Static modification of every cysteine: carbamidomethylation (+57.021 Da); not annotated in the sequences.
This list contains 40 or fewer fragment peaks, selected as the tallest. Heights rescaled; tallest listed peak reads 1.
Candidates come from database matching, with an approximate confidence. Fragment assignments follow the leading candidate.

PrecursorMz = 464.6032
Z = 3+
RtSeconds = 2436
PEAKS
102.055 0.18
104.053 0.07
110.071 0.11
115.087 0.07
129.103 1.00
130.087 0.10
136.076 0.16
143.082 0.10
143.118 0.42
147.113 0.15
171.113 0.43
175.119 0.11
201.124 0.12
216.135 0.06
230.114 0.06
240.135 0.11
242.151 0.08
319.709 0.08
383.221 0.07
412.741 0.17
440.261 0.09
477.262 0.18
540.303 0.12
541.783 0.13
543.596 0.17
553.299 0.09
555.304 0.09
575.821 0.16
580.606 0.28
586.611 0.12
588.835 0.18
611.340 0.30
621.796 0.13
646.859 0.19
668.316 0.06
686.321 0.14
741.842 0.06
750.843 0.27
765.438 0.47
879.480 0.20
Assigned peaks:
175.119	y1
555.304	y4
765.438	y6
383.221	y6 2+
879.480	y7
540.303	y9 2+
575.821	y10 2+
611.340	y11 2+
646.859	y12 2+
171.113	b2
242.151	b3
143.118	a2
230.114	internal AAS
110.071	immonium H
Peptide matches:
#1 VAAASLNPIDHKR (prob. 0.90)
Calculated monoisotopic mass: 1390.7681 Da; Mass error: +14.1 ppm; Matched intensity: 40%; Cleavages seen: 8 of 12; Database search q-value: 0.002; Residues the ladder does not order: S5-L6, P8-I9, D10-K12

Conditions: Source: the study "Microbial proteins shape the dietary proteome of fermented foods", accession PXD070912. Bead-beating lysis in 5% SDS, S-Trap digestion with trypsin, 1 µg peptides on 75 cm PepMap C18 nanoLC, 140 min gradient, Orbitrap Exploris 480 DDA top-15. Sample details: material: tempeh; extract: SDS lysate, S-Trap tryptic peptides. The proteins were cleaved with trypsin. Measured on Orbitrap Exploris 480 (HCD).